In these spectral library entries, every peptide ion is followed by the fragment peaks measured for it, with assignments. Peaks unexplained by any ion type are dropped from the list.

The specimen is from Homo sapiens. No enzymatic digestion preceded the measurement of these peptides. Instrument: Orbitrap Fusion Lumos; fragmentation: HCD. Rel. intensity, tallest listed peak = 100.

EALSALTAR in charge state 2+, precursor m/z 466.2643
131.082, 2% (internal-SA-CO); 157.134, 3% (internal-AL-CO); 159.077, 2% (internal-SA); 173.092, 19% (a2); 173.129, 5% (internal-LS-CO);
175.119, 7% (y1); 183.077, 11% (b2-H2O); 183.113, 3% (internal-LS-H2O); 185.129, 1% (internal-AL); 201.087, 22% (b2);
201.124, 5% (internal-LS); 229.130, 1% (y2-NH3); 246.156, 5% (y2); 254.150, 2% (internal-ALS-H2O); 272.161, 2% (internal-ALS);
296.161, 7% (b3-H2O); 314.171, 2% (b3); 330.178, 3% (y3-NH3); 347.204, 23% (y3); 357.219, 1% (y7-H2O^2);
383.193, 7% (b4-H2O); 442.278, 1% (y4-H2O); 443.260, 1% (y4-NH3); 454.230, 2% (b5-H2O); 460.288, 39% (y4);
531.326, 45% (y5); 600.347, 6% (y6-H2O); 618.358, 100% (y6); 713.431, 2% (y7-H2O); 731.442, 36% (y7);
802.480, 5% (y8)
P(correct): 0.99

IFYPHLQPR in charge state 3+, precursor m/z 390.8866
110.071, 13% (imm. H); 120.081, 40% (imm. F); 136.076, 36% (imm. Y); 175.119, 5% (y1); 207.124, 8% (internal-PH-CO);
223.156, 6% (internal-HL-CO); 233.129, 4% (internal-YP-CO); 233.165, 20% (a2); 235.119, 35% (internal-PH); 251.150, 6% (internal-HL);
255.145, 8% (y2-NH3); 261.124, 2% (internal-YP); 261.160, 4% (b2); 272.172, 14% (y2); 283.144, 36% (internal-FY-CO);
311.139, 5% (internal-FY); 325.690, 100% (y5^2); 348.203, 4% (internal-PHL); 374.217, 85% (y6^2); 379.208, 3% (internal-HLQ);
382.221, 2% (y3-H2O); 383.203, 3% (y3-NH3); 398.182, 3% (internal-YPH); 400.231, 22% (y3); 455.749, 7% (y7^2);
476.262, 5% (internal-PHLQ); 513.315, 80% (y4); 633.344, 2% (y5-NH3); 650.374, 47% (y5); 730.399, 4% (y6-NH3);
747.427, 95% (y6); 910.488, 2% (y7)
P(correct): 0.99

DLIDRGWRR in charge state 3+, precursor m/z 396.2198
112.087, 5% (imm. R-NH3); 157.109, 4% (y1-H2O); 175.119, 35% (y1); 201.124, 100% (a2); 229.119, 13% (b2);
287.664, 12% (y4^2); 320.182, 5% (y7^3); 357.202, 26% (y5-NH3^2); 357.878, 62% (y8^3); 365.715, 24% (y5^2);
390.216, 5% (precursor-H2O^3); 390.545, 9% (precursor-NH3^3); 414.222, 6% (y6-H2O^2); 414.715, 39% (y6-NH3^2); 423.229, 10% (y6^2);
470.766, 26% (y7-H2O^2); 471.258, 87% (y7-NH3^2); 479.771, 33% (y7^2); 527.800, 8% (y8-NH3^2); 536.313, 2% (y8^2);
557.294, 5% (y4-NH3); 574.322, 3% (y4)
P(correct): 0.99

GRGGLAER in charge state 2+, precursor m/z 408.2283
112.087, 8% (imm. R-NH3); 157.108, 3% (y1-H2O); 158.093, 16% (y1-NH3); 175.119, 77% (y1); 197.103, 32% (b2-NH3);
201.087, 3% (internal-AE); 214.130, 13% (b2); 287.135, 7% (y2-NH3); 304.162, 5% (y2); 311.146, 3% (b4-NH3);
358.173, 5% (y3-NH3); 371.204, 32% (y7-NH3^2); 375.199, 15% (y3); 379.718, 6% (y7^2); 399.223, 8% (precursor-H2O^2);
399.714, 14% (precursor-NH3^2); 413.262, 9% (a5); 424.233, 3% (b5-NH3); 441.257, 18% (b5); 484.299, 18% (a6);
488.284, 6% (y4); 512.294, 44% (b6); 545.305, 15% (y5); 585.299, 3% (y6-NH3); 602.326, 100% (y6);
613.343, 42% (a7); 641.337, 54% (b7)
P(correct): 0.99